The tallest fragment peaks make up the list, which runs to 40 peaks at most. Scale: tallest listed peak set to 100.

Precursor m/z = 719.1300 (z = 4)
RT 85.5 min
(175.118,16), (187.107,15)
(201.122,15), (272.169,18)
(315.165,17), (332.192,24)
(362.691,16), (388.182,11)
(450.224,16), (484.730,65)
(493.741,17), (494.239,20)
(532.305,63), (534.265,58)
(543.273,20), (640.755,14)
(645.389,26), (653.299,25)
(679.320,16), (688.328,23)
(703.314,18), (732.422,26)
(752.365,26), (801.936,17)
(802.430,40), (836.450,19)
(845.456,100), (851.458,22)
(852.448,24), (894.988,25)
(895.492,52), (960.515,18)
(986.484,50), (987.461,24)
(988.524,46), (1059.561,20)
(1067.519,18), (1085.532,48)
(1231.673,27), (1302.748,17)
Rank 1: KDHSGQVFSVVSN[Deamidated]GKAGTLDLSLTVQGK, fairly high, 90%
Modified residues: deamidation on N13; Formula: C124H205N35O43; Calculated mass: 2872.4931 Da; Bond coverage: 13 of 27; Taxon: Homo sapiens; Observed mass: 2872.491 Da
Fragment annotation: 187.107 y_2-NH3 | 201.122 int. LS | 315.165 y_3-NH3 | 332.192 y_3 | 388.182 int. SN[Deamidated]GK | 450.224 b_8^2+ | 484.730 b_9-H2O^2+ | 493.741 b_9^2+ | 494.239 b_9^2+ isotope | 532.305 y_5 | 534.265 b_10-H2O^2+ | 543.273 b_10^2+ | 645.389 y_6 | 653.299 b_6 | 732.422 y_7 | 752.365 b_7 | 801.936 y_16^2+ | 836.450 y_17-H2O^2+ | 845.456 y_17^2+ | 894.988 y_18^2+ | 895.492 y_18^2+ isotope | 986.484 b_9 | 1067.519 b_10-H2O | 1085.532 b_10 | 1231.673 y_12 | 1302.748 y_13

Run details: The sample material stems from Homo sapiens. Sample details: material: monocyte culture supernatant (secretome); method: SDS-PAGE in-gel digest, nanoLC-MS/MS Q Exactive HCD, label-free. Proteins were proteolysed with trypsin. Fragmented using HCD.